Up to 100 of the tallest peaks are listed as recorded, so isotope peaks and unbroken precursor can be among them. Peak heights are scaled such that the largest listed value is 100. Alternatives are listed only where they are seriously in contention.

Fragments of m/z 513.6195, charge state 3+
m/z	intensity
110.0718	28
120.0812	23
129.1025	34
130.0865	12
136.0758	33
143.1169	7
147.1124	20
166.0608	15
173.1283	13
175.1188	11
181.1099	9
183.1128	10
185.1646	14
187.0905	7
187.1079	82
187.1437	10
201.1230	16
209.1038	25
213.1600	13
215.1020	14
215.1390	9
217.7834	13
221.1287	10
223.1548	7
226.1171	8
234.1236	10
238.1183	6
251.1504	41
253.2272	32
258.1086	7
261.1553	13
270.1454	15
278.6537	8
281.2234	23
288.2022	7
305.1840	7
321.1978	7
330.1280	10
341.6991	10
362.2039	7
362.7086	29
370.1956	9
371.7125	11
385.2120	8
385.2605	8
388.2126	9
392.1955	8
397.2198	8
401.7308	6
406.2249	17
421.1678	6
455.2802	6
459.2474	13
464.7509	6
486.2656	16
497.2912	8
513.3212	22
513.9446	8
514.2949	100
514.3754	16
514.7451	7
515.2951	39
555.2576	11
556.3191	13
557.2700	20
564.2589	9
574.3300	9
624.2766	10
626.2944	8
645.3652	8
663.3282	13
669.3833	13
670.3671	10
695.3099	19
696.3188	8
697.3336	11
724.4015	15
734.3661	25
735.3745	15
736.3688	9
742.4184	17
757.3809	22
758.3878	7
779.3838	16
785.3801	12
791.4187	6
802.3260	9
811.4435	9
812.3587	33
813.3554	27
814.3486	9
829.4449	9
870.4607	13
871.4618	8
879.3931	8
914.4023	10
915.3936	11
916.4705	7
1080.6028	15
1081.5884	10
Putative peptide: LHHAPLLSLHDGTK
Certainty: 99%
Modified residues: none | Molecular formula: C69H111N21O19 | Theoretical neutral mass: 1537.8365 Da | Mass error: +0.1 ppm | Bond coverage: 10 of 13 | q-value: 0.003 | From protein: Signal peptide peptidase-like 2C (Sppl2c, A2A6C4) | Species: Mus musculus | Observed mass: 1537.837 Da | Cleavage: one end was not made by the enzyme | Stretches of unproven order: L1-H2, H10-D11, G12-T13
Matched peaks:
y1	147.11
y3	305.18
y5	557.27
y6	670.37
y7	757.38
y8	870.46
y10	1080.60
b2	251.15
b3	388.21
b4	459.25
b5++	278.65
b6	669.38
y1-H2O	129.10
y1-NH3	130.09
b3-H2O	370.20
a2	223.15
H immonium	110.07
y7 iso1	758.39
y8 iso1	871.46
y10 iso1	1081.59

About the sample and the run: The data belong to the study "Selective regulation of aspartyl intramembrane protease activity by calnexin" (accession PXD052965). Organism of origin: Mus musculus. Testis lysed in 0.5% DDM, anti-SPPL2c sepharose immunoprecipitation, on-bead trypsin then Lys-C digestion, C18 desalting; nanoLC (120 min gradient) on Q Exactive HF, DDA Top10; Progenesis QIP label-free quantification. Digestion of the proteins employed trypsin. Run on Q Exactive HF.